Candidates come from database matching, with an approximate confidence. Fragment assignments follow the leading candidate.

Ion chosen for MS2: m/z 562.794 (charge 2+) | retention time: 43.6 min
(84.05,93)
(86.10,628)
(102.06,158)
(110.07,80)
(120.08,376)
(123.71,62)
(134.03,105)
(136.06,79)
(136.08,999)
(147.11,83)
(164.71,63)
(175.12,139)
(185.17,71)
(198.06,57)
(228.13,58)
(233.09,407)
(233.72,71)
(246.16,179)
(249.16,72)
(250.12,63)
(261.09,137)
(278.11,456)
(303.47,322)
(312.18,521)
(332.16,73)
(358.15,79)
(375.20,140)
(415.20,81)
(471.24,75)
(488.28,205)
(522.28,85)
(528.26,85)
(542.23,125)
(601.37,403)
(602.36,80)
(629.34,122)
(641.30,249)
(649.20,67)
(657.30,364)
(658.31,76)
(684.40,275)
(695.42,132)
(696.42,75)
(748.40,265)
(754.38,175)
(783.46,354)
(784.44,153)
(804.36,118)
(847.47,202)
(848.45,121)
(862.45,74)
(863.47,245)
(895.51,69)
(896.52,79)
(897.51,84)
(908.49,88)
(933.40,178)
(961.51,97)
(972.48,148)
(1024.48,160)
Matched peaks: 175.12 y1, 246.16 y2, 375.20 y3, 488.28 y4, 601.37 y5, 748.40 y6, 847.47 y7, 961.51 y8, 278.11 b2, 684.40 y6-CH4SO, 897.51 y8-CH4SO, 261.09 b2-NH3, 250.12 a2, 84.05 imm(E-H2O), 86.10 imm(L/I), 102.06 imm(E), 136.08 imm(Y)
Best match: YNVM[+15.9949]ILEAR
Probability correct: 99%
Modifications: oxidation on M4 | Elemental formula: C49H81N13O15S | Matched intensity: 42% | Bond coverage: 8 of 8 | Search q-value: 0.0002 | Protein match: DNA damage-binding protein 1 (pic, Q9XYZ5) | Protein positions: 84-92 | Order taken from the database: none

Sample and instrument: In terms of species, the sample is from Drosophila melanogaster. Sample details: material: cultured cells; medium: Schneider's Drosophila medium; time: 48 h. Peptides were produced with trypsin as the protease. The fragmentation method was HCD, and the measurements were made on Q Exactive HF.